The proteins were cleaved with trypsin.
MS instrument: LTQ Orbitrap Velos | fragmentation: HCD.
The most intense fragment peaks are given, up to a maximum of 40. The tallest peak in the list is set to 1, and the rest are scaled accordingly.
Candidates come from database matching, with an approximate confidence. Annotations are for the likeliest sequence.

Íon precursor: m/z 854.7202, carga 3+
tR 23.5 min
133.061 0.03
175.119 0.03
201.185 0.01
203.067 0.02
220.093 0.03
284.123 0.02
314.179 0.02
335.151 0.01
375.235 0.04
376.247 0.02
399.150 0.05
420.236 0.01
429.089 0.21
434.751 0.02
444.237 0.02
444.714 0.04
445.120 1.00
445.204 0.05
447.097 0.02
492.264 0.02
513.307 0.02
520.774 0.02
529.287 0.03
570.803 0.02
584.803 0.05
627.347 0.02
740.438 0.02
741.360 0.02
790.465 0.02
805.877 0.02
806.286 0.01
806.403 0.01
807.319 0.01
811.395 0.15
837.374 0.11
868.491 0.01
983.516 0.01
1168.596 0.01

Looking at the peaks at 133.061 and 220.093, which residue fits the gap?
The residue mass of serine (S) is 87.032, which matches the gap of 87.032.

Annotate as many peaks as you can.
y1 at 133.06; y2-NH3 at 203.07; y2 at 220.09; b3 2+ at 314.18; b1 at 376.25; b5 2+ at 434.75; b6 2+ at 492.26; b2 at 513.31; b7 2+ at 520.77; b8 2+ at 584.80; b3 at 627.35; b4 at 740.44; b5 at 868.49; b6 at 983.52; b8 at 1168.60

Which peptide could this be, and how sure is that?
#1 (+304.21)-AHNLQDGQISDTGDPGEDSTSN: confident